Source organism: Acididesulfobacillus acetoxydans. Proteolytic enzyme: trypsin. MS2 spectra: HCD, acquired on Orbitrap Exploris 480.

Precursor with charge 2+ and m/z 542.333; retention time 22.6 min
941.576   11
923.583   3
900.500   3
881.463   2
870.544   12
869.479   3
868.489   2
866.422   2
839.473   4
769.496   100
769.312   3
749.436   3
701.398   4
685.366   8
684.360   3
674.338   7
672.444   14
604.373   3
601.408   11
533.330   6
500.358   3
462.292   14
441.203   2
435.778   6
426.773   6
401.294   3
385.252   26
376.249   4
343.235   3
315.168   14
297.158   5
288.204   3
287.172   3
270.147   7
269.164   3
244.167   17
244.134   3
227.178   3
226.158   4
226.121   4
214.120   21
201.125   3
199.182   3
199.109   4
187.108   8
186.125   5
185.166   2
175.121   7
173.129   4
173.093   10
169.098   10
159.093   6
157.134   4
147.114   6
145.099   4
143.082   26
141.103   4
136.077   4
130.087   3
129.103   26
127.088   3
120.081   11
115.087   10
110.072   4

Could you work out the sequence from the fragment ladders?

A neutral mass of 1082.651 Da follows from the precursor at m/z 542.333 with charge 2+.

The y ions, taken from the C-terminus, build up from water plus a proton (19.018):
y1 175.121: +156.103 = R
y2 288.204: +113.083 = L/I
y3 401.294: +113.090 = L/I
y4 500.358: +99.064 = V
y5 601.408: +101.050 = T
y6 672.444: +71.036 = A
y7 769.496: +97.052 = P
y8 870.544: +101.048 = T
y9 941.576: +71.032 = A
Last y ion to whole peptide (MH+): 142.08 = a mass that would fit A + A

From the N-terminus, the b series, with one proton (1.007) as its origin:
b2 143.082: +142.075 = a mass that would fit A + A
b3 214.120: +71.038 = A
b4 315.168: +101.048 = T

What the steps support is [142.075 Da]ATPATVLLR; they leave the rest open. Read L as L or I.

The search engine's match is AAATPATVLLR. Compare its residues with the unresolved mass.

142.075 Da is AA, whose residues add up to 142.074.
Peptide mass: 1082.645 Da (calculated).

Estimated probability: 99%
Peak identities: 115.087 = a2, 141.103 = PA-CO internal, 143.082 = b2, 145.099 = AT-CO internal, 169.098 = PA internal, 173.093 = AT internal, 173.129 = TV-CO internal, 175.121 = y1, 186.125 = a3, 199.109 = TP internal, 199.182 = LL-CO internal, 201.125 = TV internal, 214.120 = b3, 227.178 = LL internal, 270.147 = ATP internal, 287.172 = a4, 288.204 = y2, 297.158 = b4-H2O, 315.168 = b4, 376.249 = y7-H2O++, 385.252 = y7++, 401.294 = y3, 426.773 = y8-H2O++, 435.778 = y8++, 462.292 = y9-H2O++, 500.358 = y4, 533.330 = prec-H2O++, 601.408 = y5, 672.444 = y6, 769.496 = y7, 870.544 = y8, 923.583 = y9-H2O, 941.576 = y9